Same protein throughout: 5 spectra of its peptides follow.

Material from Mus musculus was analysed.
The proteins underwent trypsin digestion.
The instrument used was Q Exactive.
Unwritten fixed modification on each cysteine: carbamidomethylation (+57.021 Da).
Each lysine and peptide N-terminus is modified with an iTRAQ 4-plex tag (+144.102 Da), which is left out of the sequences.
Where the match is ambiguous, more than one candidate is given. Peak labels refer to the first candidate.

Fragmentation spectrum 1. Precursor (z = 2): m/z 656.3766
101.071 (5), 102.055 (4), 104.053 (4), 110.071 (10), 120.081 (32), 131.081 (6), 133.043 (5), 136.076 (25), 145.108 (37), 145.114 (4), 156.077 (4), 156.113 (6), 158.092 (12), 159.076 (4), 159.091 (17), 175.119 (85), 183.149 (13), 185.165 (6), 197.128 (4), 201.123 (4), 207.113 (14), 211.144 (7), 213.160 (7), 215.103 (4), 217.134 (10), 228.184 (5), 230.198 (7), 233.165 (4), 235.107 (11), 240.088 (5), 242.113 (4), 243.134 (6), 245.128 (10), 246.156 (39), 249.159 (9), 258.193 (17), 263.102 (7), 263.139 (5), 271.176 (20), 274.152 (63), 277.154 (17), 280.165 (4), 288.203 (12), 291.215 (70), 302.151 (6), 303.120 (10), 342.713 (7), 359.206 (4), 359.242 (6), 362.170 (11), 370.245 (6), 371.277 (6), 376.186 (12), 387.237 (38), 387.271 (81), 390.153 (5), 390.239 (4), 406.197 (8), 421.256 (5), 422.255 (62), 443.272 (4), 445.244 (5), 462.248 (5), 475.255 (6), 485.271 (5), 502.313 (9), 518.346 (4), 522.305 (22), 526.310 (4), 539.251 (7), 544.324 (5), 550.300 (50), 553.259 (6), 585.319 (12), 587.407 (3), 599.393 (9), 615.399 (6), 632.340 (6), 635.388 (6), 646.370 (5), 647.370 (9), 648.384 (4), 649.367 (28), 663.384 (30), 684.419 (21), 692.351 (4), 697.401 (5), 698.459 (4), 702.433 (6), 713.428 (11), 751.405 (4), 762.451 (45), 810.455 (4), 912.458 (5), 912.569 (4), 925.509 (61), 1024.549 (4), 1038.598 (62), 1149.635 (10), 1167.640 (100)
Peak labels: y1 +R at 175.119, y2 +L at 288.203, y3 +V at 387.271, y5 +FD at 649.367, y6 +L at 762.451, y7 +Y at 925.509, y8 +L at 1038.598, b1 +E at 274.152, b2 +L at 387.237, b3 +Y at 550.300, b4 +L at 663.384, b5 +F at 810.455, b7 +DV at 1024.549, y1-NH3 at 158.092, y2-NH3 at 271.176, y3-NH3 at 370.245, y4-NH3 at 485.271, y5-NH3 at 632.340, a1 at 246.156, a2 at 359.242, a3 at 522.305, a4 at 635.388, p-H2O++ at 647.370, VL-CO internal at 185.165, VL internal at 213.160, DV internal at 215.103, FD-CO internal at 235.107, LY-CO internal at 249.159, FD internal at 263.102, LY internal at 277.154, FDV internal at 362.170, LFD internal at 376.186, LYL internal at 390.239, LFDV internal at 475.255, YLFD internal at 539.251, immonium E at 102.055, immonium F at 120.081, immonium Y at 136.076, intact tag at 145.108
Candidates:
  ELYLFDVLR, 0.99

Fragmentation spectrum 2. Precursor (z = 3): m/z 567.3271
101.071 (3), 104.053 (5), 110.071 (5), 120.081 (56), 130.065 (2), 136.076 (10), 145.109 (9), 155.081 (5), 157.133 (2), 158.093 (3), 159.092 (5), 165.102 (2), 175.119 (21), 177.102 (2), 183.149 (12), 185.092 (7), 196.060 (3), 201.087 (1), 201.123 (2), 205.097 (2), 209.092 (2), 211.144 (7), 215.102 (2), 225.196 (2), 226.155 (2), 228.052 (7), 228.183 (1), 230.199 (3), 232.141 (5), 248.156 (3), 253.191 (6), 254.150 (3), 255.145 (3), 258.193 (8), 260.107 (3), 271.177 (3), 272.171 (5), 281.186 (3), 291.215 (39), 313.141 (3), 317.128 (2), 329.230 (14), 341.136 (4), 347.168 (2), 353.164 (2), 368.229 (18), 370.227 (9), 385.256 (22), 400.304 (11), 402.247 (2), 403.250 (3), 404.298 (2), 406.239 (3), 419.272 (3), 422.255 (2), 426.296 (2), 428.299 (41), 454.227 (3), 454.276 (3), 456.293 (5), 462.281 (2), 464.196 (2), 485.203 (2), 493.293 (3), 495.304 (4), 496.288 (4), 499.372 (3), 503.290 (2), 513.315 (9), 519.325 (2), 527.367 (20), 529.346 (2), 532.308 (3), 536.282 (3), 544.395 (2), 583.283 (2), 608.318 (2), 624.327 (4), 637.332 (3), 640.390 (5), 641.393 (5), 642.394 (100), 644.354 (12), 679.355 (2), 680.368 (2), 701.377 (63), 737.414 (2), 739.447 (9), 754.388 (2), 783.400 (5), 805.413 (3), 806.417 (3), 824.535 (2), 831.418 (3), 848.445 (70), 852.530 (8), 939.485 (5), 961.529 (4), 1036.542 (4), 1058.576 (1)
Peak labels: y1 +R at 175.119, y3 +PI at 385.256, y4 +Q at 513.315, y5 +M at 644.354, y6 +G at 701.377, y7 +F at 848.445, y8 +L at 961.529, y9 +P at 1058.576, b1 +L at 258.193, b2 +A at 329.230, b3 +V at 428.299, b4 +V at 527.367, b5 +D at 642.394, b6 +P at 739.447, b7 +L at 852.530, y1-NH3 at 158.093, y2-NH3 at 271.177, y3-NH3 at 368.229, y4-H2O at 495.304, y4-NH3 at 496.288, y7-NH3 at 831.418, a1 at 230.199, a3 at 400.304, a4 at 499.372, a7 at 824.535, FG-CO internal at 177.102, PL-CO internal at 183.149, FG internal at 205.097, PL internal at 211.144, VD internal at 215.102, MQ internal at 260.107, GMQ internal at 317.128, FGMQ internal at 464.196, immonium Q at 101.071, immonium M at 104.053, immonium F at 120.081, intact tag at 145.109
Candidates:
  LAVVDPLFGMQPIR, 0.99

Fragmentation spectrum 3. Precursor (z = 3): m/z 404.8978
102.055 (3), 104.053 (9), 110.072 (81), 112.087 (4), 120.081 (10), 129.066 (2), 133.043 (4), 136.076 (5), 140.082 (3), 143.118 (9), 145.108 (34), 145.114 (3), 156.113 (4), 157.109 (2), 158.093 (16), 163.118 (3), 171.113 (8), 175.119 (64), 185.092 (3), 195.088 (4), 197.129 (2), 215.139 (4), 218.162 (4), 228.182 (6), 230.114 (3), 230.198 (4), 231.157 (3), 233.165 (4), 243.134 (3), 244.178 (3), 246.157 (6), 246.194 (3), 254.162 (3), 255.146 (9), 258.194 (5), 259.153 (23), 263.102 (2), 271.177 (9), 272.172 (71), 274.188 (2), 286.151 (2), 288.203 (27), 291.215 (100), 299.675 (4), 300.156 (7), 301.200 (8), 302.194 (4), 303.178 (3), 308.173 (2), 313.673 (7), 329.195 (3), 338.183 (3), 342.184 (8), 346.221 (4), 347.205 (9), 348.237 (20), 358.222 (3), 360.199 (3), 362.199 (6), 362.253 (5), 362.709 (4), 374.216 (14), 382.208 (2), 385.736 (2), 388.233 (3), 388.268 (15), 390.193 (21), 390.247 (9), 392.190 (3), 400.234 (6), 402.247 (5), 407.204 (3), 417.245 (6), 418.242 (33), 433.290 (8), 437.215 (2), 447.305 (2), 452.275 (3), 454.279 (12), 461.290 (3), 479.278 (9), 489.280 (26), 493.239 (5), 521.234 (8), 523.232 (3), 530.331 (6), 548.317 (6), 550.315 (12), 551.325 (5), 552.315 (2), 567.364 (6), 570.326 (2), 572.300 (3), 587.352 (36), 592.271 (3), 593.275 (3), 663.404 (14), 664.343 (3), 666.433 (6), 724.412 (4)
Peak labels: y1 +R at 175.119, y2 +L at 288.203, y3 +E at 417.245, y4 +L at 530.331, y5 +G at 587.352, y6 +H at 724.412, y6++ at 362.709, b1 +T at 246.157, b2 +T at 347.205, b3 +A at 418.242, b4 +A at 489.280, b5++ +H at 313.673, b6++ +G at 342.184, y1-H2O at 157.109, y1-NH3 at 158.093, y2-NH3 at 271.177, y5-NH3 at 570.326, b2-H2O at 329.195, b3-H2O at 400.234, a1 at 218.162, a3 at 390.247, GLE internal at 300.156, HGL internal at 308.173, HGLE internal at 437.215, immonium E at 102.055, immonium H at 110.072, immonium R-NH3 at 112.087, intact tag at 145.108
Candidates:
  TTAAHGLELR, 0.99

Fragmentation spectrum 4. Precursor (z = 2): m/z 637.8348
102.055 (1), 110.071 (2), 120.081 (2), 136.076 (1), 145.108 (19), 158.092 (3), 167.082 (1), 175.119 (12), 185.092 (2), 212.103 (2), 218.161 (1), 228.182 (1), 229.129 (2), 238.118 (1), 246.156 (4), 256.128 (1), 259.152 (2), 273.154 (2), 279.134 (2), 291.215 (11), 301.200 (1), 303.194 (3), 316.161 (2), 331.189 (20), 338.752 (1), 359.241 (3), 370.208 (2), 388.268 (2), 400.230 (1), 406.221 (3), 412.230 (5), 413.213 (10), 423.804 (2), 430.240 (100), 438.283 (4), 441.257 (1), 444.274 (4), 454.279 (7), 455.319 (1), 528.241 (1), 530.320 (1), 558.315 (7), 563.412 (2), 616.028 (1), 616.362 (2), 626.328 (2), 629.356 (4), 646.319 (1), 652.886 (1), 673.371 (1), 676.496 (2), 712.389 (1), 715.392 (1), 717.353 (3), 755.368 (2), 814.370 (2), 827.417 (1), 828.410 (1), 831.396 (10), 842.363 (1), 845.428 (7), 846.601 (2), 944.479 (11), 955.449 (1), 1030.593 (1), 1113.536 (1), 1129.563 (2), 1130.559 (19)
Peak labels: y1 +R at 175.119, y2 +A at 246.156, y4 +PS at 430.240, y6 +TD at 646.319, y7 +A at 717.353, y8 +N at 831.396, y9 +I at 944.479, b1 +W at 331.189, b2 +I at 444.274, b3 +N at 558.315, b4 +A at 629.356, b6 +TD at 845.428, y1-NH3 at 158.092, y2-NH3 at 229.129, y3-NH3 at 316.161, y4-H2O at 412.230, y4-NH3 at 413.213, y5-NH3 at 528.241, y8-NH3 at 814.370, b5-H2O at 712.389, b6-H2O at 827.417, a1 at 303.194, a3 at 530.320, PS-H2O internal at 167.082, PS internal at 185.092, PSA-H2O internal at 238.118, PSA internal at 256.128, intact tag at 145.108
Candidates:
  WINATDPSAR, 0.99

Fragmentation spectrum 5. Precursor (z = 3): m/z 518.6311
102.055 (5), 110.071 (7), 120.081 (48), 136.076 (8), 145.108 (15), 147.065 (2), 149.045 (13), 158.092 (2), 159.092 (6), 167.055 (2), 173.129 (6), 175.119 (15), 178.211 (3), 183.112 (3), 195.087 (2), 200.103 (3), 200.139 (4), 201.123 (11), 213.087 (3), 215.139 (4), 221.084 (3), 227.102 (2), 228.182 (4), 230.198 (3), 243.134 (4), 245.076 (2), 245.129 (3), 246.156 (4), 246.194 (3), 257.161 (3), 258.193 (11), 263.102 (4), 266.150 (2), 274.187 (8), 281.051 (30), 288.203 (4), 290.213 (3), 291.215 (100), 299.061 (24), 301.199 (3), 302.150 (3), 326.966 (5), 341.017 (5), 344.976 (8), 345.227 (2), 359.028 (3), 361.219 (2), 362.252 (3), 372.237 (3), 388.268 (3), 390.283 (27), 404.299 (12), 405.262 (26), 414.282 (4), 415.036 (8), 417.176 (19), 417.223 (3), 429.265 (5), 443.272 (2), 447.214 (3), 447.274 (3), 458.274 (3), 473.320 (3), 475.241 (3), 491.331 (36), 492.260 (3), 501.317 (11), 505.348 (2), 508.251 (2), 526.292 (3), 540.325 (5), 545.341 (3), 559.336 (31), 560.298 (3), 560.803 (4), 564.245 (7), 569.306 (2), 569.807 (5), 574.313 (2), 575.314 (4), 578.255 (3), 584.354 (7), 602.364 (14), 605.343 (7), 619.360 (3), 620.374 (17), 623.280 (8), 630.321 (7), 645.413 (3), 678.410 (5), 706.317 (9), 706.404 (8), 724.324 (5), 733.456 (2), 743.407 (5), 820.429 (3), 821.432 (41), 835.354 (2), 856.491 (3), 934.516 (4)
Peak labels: y1 +K at 291.215, y2 +V at 390.283, y3 +T at 491.331, y4 +E at 620.374, y5 +L at 733.456, y9++ at 575.314, b1 +L at 258.193, b2 +F at 405.262, b4 +PG at 559.336, b5 +F at 706.404, b6 +D at 821.432, b7 +L at 934.516, y1-NH3 at 274.187, y3-H2O at 473.320, y4-H2O at 602.364, a1 at 230.198, a5 at 678.410, TV-CO internal at 173.129, TV-H2O internal at 183.112, TV internal at 201.123, LE-CO internal at 215.139, LE internal at 243.134, FP internal at 245.129, FD internal at 263.102, FPG internal at 302.150, PGFD internal at 417.176, immonium E at 102.055, immonium F at 120.081, intact tag at 145.108
Candidates:
  LFPGFDLETVK, 0.99

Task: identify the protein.
Asparagine synthetase [glutamine-hydrolyzing] (Asns, Q61024).

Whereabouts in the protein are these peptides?
LAVVDPLFGMQPIR (50-63), LFPGFDLETVK (222-232), ELYLFDVLR (396-404), TTAAHGLELR (408-417), WINATDPSAR (541-550).

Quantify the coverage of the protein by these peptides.
Sequence coverage is 10% (54 of 561 residues).